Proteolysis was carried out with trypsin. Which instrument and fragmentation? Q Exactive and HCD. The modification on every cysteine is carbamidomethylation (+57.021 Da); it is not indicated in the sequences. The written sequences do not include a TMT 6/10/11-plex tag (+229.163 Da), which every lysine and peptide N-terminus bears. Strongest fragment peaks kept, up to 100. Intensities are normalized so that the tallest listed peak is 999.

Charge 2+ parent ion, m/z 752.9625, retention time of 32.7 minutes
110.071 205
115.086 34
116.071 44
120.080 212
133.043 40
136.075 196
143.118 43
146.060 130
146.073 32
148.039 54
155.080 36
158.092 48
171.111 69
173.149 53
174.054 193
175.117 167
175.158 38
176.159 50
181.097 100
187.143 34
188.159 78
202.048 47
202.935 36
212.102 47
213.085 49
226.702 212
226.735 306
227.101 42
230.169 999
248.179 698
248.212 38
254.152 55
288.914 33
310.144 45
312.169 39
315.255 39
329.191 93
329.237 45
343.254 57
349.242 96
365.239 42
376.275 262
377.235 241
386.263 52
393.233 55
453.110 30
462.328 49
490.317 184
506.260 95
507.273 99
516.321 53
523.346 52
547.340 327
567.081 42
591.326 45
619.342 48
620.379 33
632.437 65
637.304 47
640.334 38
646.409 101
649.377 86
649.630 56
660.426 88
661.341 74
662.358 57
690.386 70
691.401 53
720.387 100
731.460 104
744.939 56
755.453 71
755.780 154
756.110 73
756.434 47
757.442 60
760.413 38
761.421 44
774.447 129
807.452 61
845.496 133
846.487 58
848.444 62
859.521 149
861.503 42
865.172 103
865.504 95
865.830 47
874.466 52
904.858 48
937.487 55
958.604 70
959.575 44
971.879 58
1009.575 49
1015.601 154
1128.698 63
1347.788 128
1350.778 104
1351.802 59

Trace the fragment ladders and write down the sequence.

The precursor m/z of 752.9625 at charge 2+ translates to a neutral mass of 1503.910 Da.

y-ion series, C-terminus onward, starting at 19.018 (water plus a proton):
y1 376.275: +357.257 = K(+229.16)
y(n) 646.409: +270.134 = possibly N + R (order not shown)
y(n) 845.496: +199.087 = possibly A + Q (order not shown)
y(n) 1128.698: +283.202 = residues not identified by this step
Gap between the last y ion and the whole peptide (MH+): 376.22 = F with the terminal +229.16

Take a proton (1.007) as the start and read the b series from the N-terminus:
b1 377.235: +376.228 = F with the terminal +229.16
b2 490.317: +113.082 = L/I
b3 547.340: +57.023 = G
b4 660.426: +113.086 = L/I
b5 731.460: +71.034 = A
b6 859.521: +128.061 = Q
b7 958.604: +99.083 = V
Delta mass, final b ion to full peptide (MH+ minus water): 528.30 = residues not identified by this step

b 958.604 plus y 376.275 differs from the neutral mass plus two protons by 171.05 = possibly G + N (order not shown)

Sequence with mass gaps: FLGLAQV(171.05 Da)K. Leu and Ile weigh the same, so both are written L.

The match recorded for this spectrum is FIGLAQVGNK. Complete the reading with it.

The gap of 171.05 is GN, calculated 171.064.
Its calculated mass is 1503.918 Da, and the precursor gives 1503.910.

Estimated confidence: high
Peak annotations: {"tag ion": 230.169, "b3": 547.340, "y1": 376.275, "b1": 377.235, "imm F": 120.080, "b2": 490.317, "b8": 1015.601, "b6": 859.521, "y6": 845.496, "y5": 774.447, "b5": 731.460, "y4": 646.409, "a1": 349.242, "b4": 660.426, "b7": 958.604, "a4": 632.437, "y9": 1128.698, "y5-NH3": 757.442, "y6 iso1": 846.487, "a2": 462.328}